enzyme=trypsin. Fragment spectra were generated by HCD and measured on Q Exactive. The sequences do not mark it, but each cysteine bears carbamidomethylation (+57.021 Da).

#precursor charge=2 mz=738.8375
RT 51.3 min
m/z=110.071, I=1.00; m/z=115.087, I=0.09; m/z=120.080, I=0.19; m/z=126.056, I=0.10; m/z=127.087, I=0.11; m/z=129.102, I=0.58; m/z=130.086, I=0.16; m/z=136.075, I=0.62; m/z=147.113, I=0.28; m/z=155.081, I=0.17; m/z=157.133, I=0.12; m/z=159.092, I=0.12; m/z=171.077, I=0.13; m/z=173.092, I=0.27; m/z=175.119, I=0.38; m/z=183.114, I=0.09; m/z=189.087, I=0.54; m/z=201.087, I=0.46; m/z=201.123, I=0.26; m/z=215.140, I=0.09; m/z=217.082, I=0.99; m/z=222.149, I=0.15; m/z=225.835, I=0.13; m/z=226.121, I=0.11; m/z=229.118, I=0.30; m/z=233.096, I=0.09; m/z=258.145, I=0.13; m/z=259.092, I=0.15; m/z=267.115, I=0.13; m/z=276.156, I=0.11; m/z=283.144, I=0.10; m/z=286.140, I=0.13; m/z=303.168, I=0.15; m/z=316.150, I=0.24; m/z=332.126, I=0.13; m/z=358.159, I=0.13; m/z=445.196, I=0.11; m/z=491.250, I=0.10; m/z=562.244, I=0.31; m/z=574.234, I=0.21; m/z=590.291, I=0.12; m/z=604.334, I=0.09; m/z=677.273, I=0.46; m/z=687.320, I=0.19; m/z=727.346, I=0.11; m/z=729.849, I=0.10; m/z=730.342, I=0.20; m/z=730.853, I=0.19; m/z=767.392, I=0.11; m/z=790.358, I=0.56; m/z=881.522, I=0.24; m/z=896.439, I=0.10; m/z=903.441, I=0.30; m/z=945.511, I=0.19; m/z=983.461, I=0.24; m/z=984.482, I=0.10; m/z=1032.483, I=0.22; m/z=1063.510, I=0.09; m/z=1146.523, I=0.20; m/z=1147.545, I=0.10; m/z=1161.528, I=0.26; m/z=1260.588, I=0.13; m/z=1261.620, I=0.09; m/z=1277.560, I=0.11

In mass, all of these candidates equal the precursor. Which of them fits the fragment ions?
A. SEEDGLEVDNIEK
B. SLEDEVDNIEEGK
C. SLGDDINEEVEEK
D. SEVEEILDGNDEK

Answer: D

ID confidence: very high
Explained peaks: {"129.102": "y(1)-H2O", "130.086": "y(1)-NH3", "147.113": "y(1)", "189.087": "a(2)", "217.082": "b(2)", "258.145": "y(2)-H2O", "276.156": "y(2)", "286.140": "internal LDG", "316.150": "b(3)", "358.159": "internal EVE", "445.196": "b(4)", "562.244": "y(5)", "574.234": "b(5)", "677.273": "y(6)", "687.320": "b(6)", "790.358": "y(7)", "903.441": "y(8)", "1032.483": "y(9)", "1161.528": "y(10)", "1260.588": "y(11)"}